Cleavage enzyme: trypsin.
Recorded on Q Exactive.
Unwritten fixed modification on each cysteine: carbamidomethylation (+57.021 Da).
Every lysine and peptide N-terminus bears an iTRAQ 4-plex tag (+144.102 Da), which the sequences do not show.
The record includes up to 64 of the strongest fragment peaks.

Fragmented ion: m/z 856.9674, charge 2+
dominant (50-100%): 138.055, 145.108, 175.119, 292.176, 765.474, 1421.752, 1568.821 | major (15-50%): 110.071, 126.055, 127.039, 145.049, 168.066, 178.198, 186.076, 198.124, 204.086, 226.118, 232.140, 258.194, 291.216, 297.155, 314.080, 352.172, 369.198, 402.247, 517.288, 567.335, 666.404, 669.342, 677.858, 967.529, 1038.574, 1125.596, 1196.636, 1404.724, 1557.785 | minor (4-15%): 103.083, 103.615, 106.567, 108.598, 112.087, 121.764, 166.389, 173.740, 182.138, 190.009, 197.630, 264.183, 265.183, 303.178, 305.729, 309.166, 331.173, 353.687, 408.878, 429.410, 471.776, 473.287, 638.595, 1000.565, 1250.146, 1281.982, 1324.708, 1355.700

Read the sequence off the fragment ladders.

With m/z 856.9674 and charge 2+, the precursor has a neutral mass of 1711.920 Da.

Reading the y ions from the C-terminus, with water plus a proton (19.018) as the start:
y1 175.119: +156.101 = R
y2 232.140: +57.021 = G
y3 369.198: +137.058 = H
y5 567.335: +198.137 = maybe V + V
y6 666.404: +99.069 = V
y7 765.474: +99.070 = V
y9 967.529: +202.055 = possibly D + S
y10 1038.574: +71.045 = A
y11 1125.596: +87.022 = S
y12 1196.636: +71.040 = A
y13 1324.708: +128.072 = Q
y14 1421.752: +97.044 = P
Going from the last y ion to the whole peptide (MH+): 291.18 = F with the terminal +144.10

Reading from the N-terminal end, the b series starts at a proton (1.007):
b1 292.176: +291.169 = F with the terminal +144.10
b3 517.288: +225.112 = possibly P + Q

Sequence with mass gaps: FPQASA{202.055}VV{198.137}HGR.

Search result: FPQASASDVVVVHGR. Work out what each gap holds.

- SD: calculated 202.059, observed 202.055
- VV: calculated 198.137, observed 198.137
The peptide's calculated mass is 1711.913 Da.

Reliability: 99%
Matched peaks:
H immonium: 110.071
R-NH3 immonium: 112.087
tag ion: 145.108
y1: 175.119
internal PQ-CO: 198.124
internal PQ: 226.118
y2: 232.140
a1: 264.183
b1: 292.176
internal PQA: 297.155
y3-NH3: 352.172
y3: 369.198
b3: 517.288
y5: 567.335
y6: 666.404
y7: 765.474
y9: 967.529
y10: 1038.574
y11: 1125.596
y12: 1196.636
y13: 1324.708
y14-NH3: 1404.724
y14: 1421.752